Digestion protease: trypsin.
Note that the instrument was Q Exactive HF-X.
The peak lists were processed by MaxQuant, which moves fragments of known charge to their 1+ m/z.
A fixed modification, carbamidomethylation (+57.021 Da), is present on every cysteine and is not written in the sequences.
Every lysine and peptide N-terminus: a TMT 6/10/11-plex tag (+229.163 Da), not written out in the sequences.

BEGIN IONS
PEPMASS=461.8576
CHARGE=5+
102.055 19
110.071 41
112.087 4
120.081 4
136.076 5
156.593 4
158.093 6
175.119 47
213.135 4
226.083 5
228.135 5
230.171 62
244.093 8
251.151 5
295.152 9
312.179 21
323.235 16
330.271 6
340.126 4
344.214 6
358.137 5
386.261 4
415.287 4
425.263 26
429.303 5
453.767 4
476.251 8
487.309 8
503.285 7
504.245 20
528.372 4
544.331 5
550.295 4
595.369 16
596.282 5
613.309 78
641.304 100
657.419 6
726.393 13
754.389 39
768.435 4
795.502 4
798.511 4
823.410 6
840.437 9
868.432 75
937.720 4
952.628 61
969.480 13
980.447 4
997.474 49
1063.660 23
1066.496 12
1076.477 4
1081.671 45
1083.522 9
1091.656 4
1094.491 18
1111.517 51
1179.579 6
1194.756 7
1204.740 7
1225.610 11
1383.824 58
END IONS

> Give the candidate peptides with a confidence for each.
NCHLNENIEKGLLHR (99%)

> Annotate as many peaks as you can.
{"175.119": "y1", "312.179": "y2", "156.593": "y2 2+", "425.263": "y3", "213.135": "y3 2+", "595.369": "y5", "952.628": "y6", "1081.671": "y7", "1194.756": "y8", "344.214": "b1", "504.245": "b2", "641.304": "b3", "754.389": "b4", "868.432": "b5", "997.474": "b6", "1111.517": "b7", "158.093": "y1-NH3", "295.152": "y2-NH3", "1063.660": "y7-H2O", "980.447": "b6-NH3", "1094.491": "b7-NH3", "476.251": "a2", "613.309": "a3", "726.393": "a4", "840.437": "a5", "969.480": "a6", "1083.522": "a7", "226.083": "NE-H2O internal", "228.135": "LN internal", "244.093": "NE internal", "251.151": "HL internal", "340.126": "NEN-H2O internal", "358.137": "NEN internal", "415.287": "KG internal", "487.309": "EK internal", "528.372": "KGL internal", "544.331": "EKG internal", "657.419": "IEKG internal", "102.055": "E immonium", "110.071": "H immonium", "112.087": "R-NH3 immonium", "230.171": "intact tag"}

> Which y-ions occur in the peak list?
y1, y2, y3, y5, y6, y7 and y8.